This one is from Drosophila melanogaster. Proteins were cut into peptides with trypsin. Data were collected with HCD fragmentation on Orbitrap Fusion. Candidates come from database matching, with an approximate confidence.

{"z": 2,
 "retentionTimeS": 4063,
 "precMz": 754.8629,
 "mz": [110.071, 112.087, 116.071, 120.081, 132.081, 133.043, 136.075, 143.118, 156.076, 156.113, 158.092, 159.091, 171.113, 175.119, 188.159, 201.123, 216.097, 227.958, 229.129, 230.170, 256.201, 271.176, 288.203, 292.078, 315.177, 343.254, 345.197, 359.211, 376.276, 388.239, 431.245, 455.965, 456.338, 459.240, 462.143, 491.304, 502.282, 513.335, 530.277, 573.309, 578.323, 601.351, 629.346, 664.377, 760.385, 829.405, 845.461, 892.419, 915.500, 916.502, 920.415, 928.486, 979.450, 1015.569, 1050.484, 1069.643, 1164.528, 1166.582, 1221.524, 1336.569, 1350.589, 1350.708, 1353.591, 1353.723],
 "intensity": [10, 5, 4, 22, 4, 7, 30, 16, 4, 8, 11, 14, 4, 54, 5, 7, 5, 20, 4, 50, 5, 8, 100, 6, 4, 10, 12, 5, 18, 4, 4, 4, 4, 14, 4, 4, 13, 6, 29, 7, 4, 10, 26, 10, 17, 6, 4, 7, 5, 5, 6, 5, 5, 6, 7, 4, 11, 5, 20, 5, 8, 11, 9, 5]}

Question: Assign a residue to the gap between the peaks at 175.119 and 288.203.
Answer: Between the peaks lies a gap of 113.084, matching leucine or isoleucine (L/I), for which the residue mass is 113.084.

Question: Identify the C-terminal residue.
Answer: That is arginine (R).

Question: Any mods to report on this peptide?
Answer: Yes. Modification entry: a TMT 6/10/11-plex tag on the N-terminus and carbamidomethylation on C6.

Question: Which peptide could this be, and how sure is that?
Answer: [+229.1629]-DNAVMC[+57.0215]WDIR
Estimated probability: 0.99

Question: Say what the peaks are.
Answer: 175.119 [y1], 288.203 [y2], 979.450 [y7], 1050.484 [y8], 1164.528 [y9], 345.197 [b1], 459.240 [b2], 530.277 [b3], 629.346 [b4], 760.385 [b5], 920.415 [b6], 1221.524 [b8], 158.092 [y1-NH3], 271.176 [y2-NH3], 431.245 [a2], 502.282 [a3], 601.351 [a4], 892.419 [a6], 143.118 [int AV-CO], 171.113 [int AV], 292.078 [int MC[+57.0215]], 462.143 [int C[+57.0215]WD], 112.087 [immonium R-NH3], 133.043 [immonium C(cam)], 159.091 [immonium W], 230.170 [whole tag]

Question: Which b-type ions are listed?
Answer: b1, b2, b3, b4, b5, b6 and b8.

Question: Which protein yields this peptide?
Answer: WD repeat domain-containing protein 83 (MET30, Q9VJL9), residues 122 to 131.

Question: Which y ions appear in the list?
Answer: y1, y2, y7, y8 and y9.

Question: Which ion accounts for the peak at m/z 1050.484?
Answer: The peak at m/z 1050.484 is assigned to y8, which represents the last 8 residues (AVMCWDIR), charge 1+.